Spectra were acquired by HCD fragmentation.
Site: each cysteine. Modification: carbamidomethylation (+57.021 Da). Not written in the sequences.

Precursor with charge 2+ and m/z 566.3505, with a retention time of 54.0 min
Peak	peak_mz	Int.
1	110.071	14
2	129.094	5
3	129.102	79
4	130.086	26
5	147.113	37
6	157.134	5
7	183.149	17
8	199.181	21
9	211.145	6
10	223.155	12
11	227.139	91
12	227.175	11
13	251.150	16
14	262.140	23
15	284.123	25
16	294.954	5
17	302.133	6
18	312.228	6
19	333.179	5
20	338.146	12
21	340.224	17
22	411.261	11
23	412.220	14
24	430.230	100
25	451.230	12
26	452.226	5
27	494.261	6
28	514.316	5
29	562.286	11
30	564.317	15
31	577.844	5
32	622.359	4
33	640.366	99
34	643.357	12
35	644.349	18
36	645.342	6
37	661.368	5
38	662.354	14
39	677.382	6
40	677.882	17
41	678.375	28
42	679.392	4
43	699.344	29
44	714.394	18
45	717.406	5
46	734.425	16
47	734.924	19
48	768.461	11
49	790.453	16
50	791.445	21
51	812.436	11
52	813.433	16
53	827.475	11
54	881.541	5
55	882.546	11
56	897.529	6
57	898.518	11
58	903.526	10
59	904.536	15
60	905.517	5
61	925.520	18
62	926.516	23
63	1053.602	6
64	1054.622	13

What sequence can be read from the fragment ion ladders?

The precursor m/z of 566.3505 at charge 2+ translates to a neutral mass of 1130.686 Da.

The y series is read from the C-terminus and starts from water plus a proton (19.018):
y1 147.113: +128.095 = K
y2 262.140: +115.027 = D
y3 333.179: +71.039 = A
y4 430.230: +97.051 = P
y6 640.366: +210.136 = a gap consistent with L/I + P
y7 768.461: +128.095 = K
y8 881.541: +113.080 = L/I
Spacing between the final y ion and MH+: 250.15 = a gap consistent with H + L/I

What the steps support is [250.15]LK[210.136]PADK; they leave the rest open. Each L may be isoleucine.

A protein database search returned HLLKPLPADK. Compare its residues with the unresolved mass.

HL accounts for the 250.15 gap (calc. 250.143).
PL accounts for the 210.136 gap (calc. 210.137).
Its calculated mass is 1130.681 Da, and the precursor gives 1130.686.

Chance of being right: 90%
Identified fragments:
y1	147.113
y2	262.140
y3	333.179
y4	430.230
y6	640.366
y7	768.461
y8	881.541
b2	251.150
y1-H2O	129.102
y1-NH3	130.086
y4-H2O	412.220
y6-H2O	622.359
a2	223.155
internal PAD	284.123
internal PLPAD	494.261
H immonium	110.071